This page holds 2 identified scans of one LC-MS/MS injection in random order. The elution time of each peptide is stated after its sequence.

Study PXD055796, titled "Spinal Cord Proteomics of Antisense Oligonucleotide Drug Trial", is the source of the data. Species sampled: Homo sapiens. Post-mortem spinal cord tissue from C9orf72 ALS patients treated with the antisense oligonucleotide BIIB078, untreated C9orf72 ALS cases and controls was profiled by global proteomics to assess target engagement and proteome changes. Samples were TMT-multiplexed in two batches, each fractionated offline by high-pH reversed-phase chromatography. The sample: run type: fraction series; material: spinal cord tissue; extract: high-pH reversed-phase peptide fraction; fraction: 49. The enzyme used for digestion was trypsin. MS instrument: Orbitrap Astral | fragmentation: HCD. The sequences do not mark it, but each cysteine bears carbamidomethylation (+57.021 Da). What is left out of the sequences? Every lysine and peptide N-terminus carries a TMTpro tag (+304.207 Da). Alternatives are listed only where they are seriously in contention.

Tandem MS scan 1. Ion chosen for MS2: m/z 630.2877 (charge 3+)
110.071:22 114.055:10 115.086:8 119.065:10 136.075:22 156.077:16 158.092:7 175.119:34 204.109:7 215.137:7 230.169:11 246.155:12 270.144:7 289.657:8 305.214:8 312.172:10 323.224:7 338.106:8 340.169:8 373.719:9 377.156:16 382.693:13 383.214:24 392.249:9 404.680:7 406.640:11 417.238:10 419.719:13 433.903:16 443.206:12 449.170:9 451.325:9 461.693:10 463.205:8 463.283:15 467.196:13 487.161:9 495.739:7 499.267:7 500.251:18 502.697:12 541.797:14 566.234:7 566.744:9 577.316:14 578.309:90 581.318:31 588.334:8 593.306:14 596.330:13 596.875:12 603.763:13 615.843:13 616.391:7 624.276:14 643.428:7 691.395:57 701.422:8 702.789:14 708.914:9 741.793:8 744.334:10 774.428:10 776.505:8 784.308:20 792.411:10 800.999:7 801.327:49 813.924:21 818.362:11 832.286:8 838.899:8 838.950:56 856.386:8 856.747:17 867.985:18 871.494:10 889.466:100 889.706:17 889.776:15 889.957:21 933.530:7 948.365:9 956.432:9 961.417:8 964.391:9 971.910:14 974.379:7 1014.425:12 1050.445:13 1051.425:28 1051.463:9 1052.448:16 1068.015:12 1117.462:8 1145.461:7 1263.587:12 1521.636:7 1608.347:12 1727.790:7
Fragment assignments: 175.12 y1; 246.16 y2; 383.21 y3; 801.33 y6; 964.39 y7; 1051.43 y8; 392.25 b1; 463.28 b2; 578.31 b3; 691.40 b4; 158.09 y1-NH3; 784.31 y6-NH3; 774.43 b5-CH4SO; 110.07 imm H; 136.08 imm Y; 305.21 cleaved tag
Candidate: SADLM(+15.99)SYCEEHAR
Chance of being right: 99%
Retention time: 1.8 min

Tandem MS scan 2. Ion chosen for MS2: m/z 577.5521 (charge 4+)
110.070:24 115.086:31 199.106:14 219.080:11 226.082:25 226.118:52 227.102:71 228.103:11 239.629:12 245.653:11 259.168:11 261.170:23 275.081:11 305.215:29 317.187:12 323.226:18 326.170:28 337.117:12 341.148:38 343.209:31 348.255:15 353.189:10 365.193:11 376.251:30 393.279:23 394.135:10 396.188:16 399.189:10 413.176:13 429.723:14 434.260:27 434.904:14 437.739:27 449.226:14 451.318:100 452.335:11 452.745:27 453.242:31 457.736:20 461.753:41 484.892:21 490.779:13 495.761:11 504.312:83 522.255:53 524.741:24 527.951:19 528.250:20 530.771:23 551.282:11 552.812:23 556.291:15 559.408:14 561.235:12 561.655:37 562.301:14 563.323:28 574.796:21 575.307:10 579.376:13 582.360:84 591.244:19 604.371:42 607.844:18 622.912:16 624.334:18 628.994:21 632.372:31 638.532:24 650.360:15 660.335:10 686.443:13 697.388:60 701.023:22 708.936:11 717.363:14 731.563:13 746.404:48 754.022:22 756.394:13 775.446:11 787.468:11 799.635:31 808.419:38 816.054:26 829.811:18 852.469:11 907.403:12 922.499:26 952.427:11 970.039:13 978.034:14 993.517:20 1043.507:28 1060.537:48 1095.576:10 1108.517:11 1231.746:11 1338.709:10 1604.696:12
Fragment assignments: 451.32 y1; 582.36 y2; 697.39 y3; 922.50 y5; 461.75 y5(2+); 574.80 y7(2+); 624.33 y8(2+); 717.36 y10(2+); 376.25 b1; 504.31 b2; 632.37 b3; 746.40 b4; 1060.54 b7; 808.42 y4-NH3; 452.75 y5-H2O(2+); 453.24 y5-NH3(2+); 1043.51 b7-NH3; 348.26 a1; 604.37 a3; 326.17 internal-EVP; 341.15 internal-PQD; 305.22 cleaved tag
Candidate: AQQNQGEVPEPQDMK
Chance of being right: 99%
Retention time: 4.2 min